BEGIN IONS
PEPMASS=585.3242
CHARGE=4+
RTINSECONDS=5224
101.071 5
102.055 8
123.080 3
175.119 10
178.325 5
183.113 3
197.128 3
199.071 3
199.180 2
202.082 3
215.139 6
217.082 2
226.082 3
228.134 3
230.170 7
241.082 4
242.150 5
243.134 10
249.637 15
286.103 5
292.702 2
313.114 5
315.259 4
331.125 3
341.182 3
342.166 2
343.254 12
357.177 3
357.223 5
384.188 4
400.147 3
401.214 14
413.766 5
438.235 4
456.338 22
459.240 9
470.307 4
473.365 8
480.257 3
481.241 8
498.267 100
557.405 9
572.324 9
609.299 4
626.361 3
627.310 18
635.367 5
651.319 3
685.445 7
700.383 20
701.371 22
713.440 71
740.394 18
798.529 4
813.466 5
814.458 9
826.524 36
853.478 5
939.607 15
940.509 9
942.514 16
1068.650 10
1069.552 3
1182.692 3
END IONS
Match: [TMT6plex]-LLQEILENSESLLEPPER, probability 99%
Molecular formula: C100[13C]4H173N24[15N]O35
Precursor mass error: +2.0 ppm
Intensity explained: 72%
Cleavages seen: 15 of 17
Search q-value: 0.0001
Protein match: Junctophilin-2 (Jph2, Q9ET78)
Species: Mus musculus
Precursor neutral mass: 2337.268 Da
Order not fixed by the main ion series: Q3-E4, P16-E17
Peak assignments:
| m/z | ion |
|---|---|
| 101.07 | imm Q |
| 102.06 | imm E |
| 175.12 | y1 |
| 199.07 | SE-H2O internal |
| 202.08 | NS internal |
| 215.14 | EI-CO internal |
| 217.08 | SE internal |
| 230.17 | intact tag |
| 242.15 | LQ internal |
| 243.13 | EI internal |
| 249.64 | y4^2 |
| 313.11 | ENS-H2O internal |
| 315.26 | a1 |
| 331.13 | ENS internal |
| 343.25 | b1 |
| 357.18 | LEN internal |
| 384.19 | y3-NH3 |
| 401.21 | y3 |
| 456.34 | b2 |
| 480.26 | y4-H2O |
| 481.24 | y4-NH3 |
| 498.27 | y4 |
| 609.30 | y5-H2O |
| 627.31 | y5 |
| 685.45 | a4 |
| 713.44 | b4 |
| 740.39 | y6 |
| 798.53 | a5 |
| 826.52 | b5 |
| 853.48 | y7 |
| 939.61 | b6 |
| 940.51 | y8 |
| 1068.65 | b7 |
| 1069.55 | y9 |
| 1182.69 | b8 |

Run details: In terms of species, the sample is from Mus musculus. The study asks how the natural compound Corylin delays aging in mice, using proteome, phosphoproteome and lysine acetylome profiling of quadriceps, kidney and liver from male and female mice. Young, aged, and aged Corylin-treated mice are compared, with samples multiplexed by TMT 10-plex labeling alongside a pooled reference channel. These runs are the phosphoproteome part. Experimental condition: strain: C57BL/6J; material: quadriceps muscle; extract: TiO2 phosphopeptide enrichment (acetyl-lysine flow-through); sex: male; mixed groups: young, aged, aged + Corylin, pooled reference. Digest: trypsin. Measurements were performed with Orbitrap Fusion Lumos as the instrument.